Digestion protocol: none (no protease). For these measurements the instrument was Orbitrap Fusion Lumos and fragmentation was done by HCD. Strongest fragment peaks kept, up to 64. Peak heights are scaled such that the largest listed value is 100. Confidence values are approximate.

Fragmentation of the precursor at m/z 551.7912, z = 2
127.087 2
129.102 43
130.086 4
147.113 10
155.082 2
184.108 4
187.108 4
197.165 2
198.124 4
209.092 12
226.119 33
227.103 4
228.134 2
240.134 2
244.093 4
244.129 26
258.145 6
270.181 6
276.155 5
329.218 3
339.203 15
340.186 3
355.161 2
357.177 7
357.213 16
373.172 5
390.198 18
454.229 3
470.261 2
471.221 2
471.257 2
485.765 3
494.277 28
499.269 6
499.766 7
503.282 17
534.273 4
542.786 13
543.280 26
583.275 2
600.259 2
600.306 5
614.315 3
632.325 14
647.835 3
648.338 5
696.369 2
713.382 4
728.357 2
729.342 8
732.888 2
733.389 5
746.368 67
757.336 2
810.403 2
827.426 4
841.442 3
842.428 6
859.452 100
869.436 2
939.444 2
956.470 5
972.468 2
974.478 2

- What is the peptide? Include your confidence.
  DKLNEINEK
Probability: 99%

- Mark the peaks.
  y1-H2O at 129.102; y1-NH3 at 130.086; y1 at 147.113; b2-H2O at 226.119; b2-NH3 at 227.103; internal-LN at 228.134; internal-NE at 244.093; b2 at 244.129; y2-H2O at 258.145; y2 at 276.155; a3 at 329.218; b3-H2O at 339.203; b3-NH3 at 340.186; internal-LNE at 357.177; b3 at 357.213; y3-NH3 at 373.172; y3 at 390.198; b4-NH3 at 454.229; internal-LNEI at 470.261; internal-NEIN at 471.221; b4 at 471.257; y8-NH3++ at 485.765; y8++ at 494.277; y4 at 503.282; parent-H2O++ at 542.786; parent-NH3++ at 543.280; b5-NH3 at 583.275; y5-H2O at 614.315; y5 at 632.325; b6 at 713.382; y6-H2O at 728.357; y6-NH3 at 729.342; y6 at 746.368; b7-NH3 at 810.403; b7 at 827.426; y7-H2O at 841.442; y7-NH3 at 842.428; y7 at 859.452; b8-NH3 at 939.444; b8 at 956.470

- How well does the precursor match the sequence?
  Error in ppm: +1.1 (calculated m/z 551.7906).

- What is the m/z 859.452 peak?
  m/z: 859.452 | Ion: y7 | Description: the last 7 residues (LNEINEK), charge 1+

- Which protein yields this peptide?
  Carbamoyl-phosphate synthase [ammonia], mitochondrial (CPS1, P31327), residues 552 to 560.

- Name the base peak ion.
  Assignment for m/z 859.452: y7, i.e. the last 7 residues (LNEINEK), charge 1+.